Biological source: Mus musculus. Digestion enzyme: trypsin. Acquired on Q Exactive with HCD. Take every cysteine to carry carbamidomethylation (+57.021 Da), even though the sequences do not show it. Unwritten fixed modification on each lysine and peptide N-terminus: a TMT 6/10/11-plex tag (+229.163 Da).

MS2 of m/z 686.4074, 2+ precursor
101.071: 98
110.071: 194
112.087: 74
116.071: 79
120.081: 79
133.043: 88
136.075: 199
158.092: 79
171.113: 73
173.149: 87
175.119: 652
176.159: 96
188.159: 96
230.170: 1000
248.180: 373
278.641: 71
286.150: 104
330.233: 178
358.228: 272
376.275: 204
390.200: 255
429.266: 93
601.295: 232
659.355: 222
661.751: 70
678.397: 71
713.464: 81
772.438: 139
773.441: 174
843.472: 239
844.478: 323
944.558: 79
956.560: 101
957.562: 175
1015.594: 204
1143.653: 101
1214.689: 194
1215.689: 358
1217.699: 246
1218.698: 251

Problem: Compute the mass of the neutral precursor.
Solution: Applying (m/z − 1.00728) × 2 yields 1370.800 Da.

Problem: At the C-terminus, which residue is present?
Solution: Arginine, i.e. R.

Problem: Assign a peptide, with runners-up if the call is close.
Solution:
* QATELALLQR	near certain, 99%

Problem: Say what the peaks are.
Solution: 175.12: y1; 713.46: y6; 358.23: b1; 429.27: b2; 659.36: b4; 772.44: b5; 843.47: b6; 956.56: b7; 158.09: y1-NH3; 286.15: y2-NH3; 330.23: a1; 101.07: immonium Q; 112.09: immonium R-NH3; 230.17: whole tag

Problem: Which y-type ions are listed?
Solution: y1 and y6.

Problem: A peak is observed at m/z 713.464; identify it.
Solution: That's y6 at m/z 713.464, in other words the last 6 residues (LALLQR), charge 1+.